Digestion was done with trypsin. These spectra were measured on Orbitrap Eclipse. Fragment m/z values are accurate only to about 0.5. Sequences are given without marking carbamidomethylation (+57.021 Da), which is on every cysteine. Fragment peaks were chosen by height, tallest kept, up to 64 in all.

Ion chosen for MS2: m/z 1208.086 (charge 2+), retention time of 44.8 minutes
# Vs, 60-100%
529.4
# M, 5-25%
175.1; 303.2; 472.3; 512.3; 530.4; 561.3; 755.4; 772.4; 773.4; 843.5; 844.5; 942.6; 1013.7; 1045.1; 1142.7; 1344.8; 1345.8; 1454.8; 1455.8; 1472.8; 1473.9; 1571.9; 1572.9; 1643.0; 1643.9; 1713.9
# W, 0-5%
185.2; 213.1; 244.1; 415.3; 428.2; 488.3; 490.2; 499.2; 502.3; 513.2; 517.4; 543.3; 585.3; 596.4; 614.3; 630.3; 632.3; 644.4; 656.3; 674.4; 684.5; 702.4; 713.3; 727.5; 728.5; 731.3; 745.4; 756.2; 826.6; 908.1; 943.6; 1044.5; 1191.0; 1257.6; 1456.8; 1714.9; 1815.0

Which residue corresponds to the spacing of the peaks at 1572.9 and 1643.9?
It works out to 71.0, which fits alanine (A) (residue mass 71.0).

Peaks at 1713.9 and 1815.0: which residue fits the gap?
Observed 101.1, residue mass 101.0, matched to threonine (T).

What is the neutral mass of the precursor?
2414.157 Da, the result of (m/z minus 1.00728) times 2.

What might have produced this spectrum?
* LVDSGETAAVQSDEAVAGADPEKR (0.99)

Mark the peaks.
529.4  y4
530.4  y4 M+1
1472.8  y14
843.5  y8
1344.8  y13
303.2  y2
1571.9  y15
1643.0  y16
844.5  b9
1013.7  y10
1142.7  y11
772.4  y7
175.1  y1
1473.9  y14 M+1
942.6  y9
1455.8  b15-18 or y14-17
472.3  b5
1345.8  y13 M+1
512.3  y4-17
1572.9  b16
1454.8  y14-18
1713.9  y17
1643.9  b17
1257.6  y12
185.2  a2
674.4  a7
745.4  a8
644.4  y5
908.1  y18^2
702.4  b7
1815.0  y18
684.5  b7-18
213.1  b2
415.3  b4
1714.9  y17 M+1
513.2  y4-17 M+1
943.6  b10

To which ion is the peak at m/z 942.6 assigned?
The ion y9 accounts for m/z 942.6: the last 9 residues (VAGADPEKR), charge 1+.

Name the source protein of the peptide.
Transmembrane protein (TGME49_239610, A0A125YFL5), residues 385 to 408.